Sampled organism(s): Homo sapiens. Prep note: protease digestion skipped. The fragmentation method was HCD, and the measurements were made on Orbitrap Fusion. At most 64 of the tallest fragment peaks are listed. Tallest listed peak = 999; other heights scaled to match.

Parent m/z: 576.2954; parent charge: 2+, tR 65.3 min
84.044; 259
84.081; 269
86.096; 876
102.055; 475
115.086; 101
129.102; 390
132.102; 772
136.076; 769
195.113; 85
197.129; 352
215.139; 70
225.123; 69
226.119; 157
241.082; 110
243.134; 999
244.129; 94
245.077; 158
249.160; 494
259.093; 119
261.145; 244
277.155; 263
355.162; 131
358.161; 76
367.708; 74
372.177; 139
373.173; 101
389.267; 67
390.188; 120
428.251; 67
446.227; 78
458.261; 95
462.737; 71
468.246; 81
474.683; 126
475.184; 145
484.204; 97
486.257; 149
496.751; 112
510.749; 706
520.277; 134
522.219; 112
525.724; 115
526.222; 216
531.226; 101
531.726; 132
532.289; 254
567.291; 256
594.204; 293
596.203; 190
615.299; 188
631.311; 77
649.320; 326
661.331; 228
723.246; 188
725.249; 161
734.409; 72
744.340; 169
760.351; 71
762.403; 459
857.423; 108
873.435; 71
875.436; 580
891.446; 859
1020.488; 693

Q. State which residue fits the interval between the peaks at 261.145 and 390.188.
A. The two peaks differ by 129.043; this matches glutamate (E), residue mass 129.043.

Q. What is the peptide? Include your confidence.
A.
1) YLKDEIEEL	98%

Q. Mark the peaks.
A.
ion	m/z
y2-H2O	243.134
immonium L/I	86.096
b7	891.446
y1	132.102
immonium Y	136.076
b8^2	510.749
b8	1020.488
y7	875.436
a2	249.160
immonium E	102.055
b6	762.403
b5	649.320
immonium K-NH3	84.081
b2	277.155
immonium E-H2O	84.044
prec-H2O^2	567.291
y2	261.145
DE internal	245.077
LKDE internal	486.257
y3-H2O	372.177
b4	520.277
KDE-H2O internal	355.162
y3	390.188
EE internal	259.093
EE-H2O internal	241.082
y7-H2O	857.423
KDE internal	373.173
KD internal	244.129
b7^2	446.227
b5-H2O	631.311
DEI internal	358.161
a6	734.409
b7-H2O	873.435

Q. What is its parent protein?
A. Microtubule cross-linking factor 2 (MTCL2, O94964), residues 227 to 235.

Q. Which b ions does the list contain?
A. b2, b4, b5, b6, b7 and b8.

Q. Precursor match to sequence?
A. By calculation the m/z is 576.2952, which means an error of +0.4 ppm.